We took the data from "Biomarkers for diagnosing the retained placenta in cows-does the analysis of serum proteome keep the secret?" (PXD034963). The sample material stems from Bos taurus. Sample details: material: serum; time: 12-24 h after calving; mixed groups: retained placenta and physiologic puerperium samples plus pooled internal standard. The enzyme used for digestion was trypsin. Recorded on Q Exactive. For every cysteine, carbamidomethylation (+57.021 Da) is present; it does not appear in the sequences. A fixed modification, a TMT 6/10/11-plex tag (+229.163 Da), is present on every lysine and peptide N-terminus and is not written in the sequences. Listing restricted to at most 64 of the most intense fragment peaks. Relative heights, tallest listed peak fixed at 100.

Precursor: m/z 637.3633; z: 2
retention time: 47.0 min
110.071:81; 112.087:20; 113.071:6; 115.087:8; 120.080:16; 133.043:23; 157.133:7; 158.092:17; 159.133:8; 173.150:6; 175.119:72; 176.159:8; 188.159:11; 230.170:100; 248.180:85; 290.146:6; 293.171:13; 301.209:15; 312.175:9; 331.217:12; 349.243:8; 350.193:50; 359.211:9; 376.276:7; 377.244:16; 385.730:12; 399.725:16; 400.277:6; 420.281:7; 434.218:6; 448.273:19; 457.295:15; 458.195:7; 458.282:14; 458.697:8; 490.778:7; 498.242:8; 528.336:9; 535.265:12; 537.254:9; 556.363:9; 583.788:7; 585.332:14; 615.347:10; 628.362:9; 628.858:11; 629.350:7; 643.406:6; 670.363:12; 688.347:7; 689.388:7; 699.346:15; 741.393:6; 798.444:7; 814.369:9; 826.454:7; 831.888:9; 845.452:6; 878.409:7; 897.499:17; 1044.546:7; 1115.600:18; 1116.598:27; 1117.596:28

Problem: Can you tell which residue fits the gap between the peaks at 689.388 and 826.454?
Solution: The separation is 137.066, consistent with histidine (H) at residue mass 137.059.

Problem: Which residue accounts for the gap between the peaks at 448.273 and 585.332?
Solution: The residue mass of histidine (H) is 137.059, which matches the gap of 137.059.

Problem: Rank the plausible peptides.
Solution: FAHNVVTTR
Confidence: confident

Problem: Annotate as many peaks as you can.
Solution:
175.119	y1+
689.388	y6+
826.454	y7+
377.244	b1+
448.273	b2+
585.332	b3+
350.193	b4++
798.444	b5+
399.725	b5++
897.499	b6+
158.092	y1-NH3+
490.778	b7-H2O++
349.243	a1+
420.281	a2+
628.362	precursor-H2O++
628.858	precursor-NH3++
110.071	immonium H
112.087	immonium R-NH3
120.080	immonium F
230.170	cleaved tag